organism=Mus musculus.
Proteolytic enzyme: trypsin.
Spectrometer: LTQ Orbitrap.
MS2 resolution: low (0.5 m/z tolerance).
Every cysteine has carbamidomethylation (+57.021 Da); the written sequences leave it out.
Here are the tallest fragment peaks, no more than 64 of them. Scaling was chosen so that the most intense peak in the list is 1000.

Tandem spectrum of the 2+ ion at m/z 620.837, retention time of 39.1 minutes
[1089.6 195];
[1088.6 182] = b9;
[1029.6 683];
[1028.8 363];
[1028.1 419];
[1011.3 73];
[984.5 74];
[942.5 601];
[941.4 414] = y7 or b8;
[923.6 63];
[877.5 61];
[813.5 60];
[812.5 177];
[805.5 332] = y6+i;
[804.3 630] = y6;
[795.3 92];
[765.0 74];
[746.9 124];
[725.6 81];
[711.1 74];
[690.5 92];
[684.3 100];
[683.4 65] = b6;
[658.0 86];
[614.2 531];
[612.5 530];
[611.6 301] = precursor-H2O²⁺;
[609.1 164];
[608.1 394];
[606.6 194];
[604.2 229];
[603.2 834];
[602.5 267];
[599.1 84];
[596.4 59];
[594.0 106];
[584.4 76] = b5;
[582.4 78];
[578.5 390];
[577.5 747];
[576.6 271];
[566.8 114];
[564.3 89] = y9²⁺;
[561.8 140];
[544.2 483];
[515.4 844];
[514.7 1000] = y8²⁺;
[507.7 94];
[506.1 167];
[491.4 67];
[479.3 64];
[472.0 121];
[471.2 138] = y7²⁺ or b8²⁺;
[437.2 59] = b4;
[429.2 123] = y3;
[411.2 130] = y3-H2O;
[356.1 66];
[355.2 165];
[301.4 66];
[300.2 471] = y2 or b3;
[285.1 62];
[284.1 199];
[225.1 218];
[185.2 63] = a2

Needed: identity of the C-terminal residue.
The residue is lysine (K).

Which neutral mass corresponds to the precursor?
1239.659 Da, from (m/z − 1.00728) × 2.

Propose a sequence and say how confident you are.
LVSHFVEEFK[+6.0201] - 99%

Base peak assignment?
Ion y8²⁺ is the peak at m/z 514.7: the last 8 residues (SHFVEEFK), charge 2+.

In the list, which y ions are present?
y3, y6, y8 and y9.

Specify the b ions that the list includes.
b4, b5, b6 and b9.

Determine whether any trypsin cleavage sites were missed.
None present.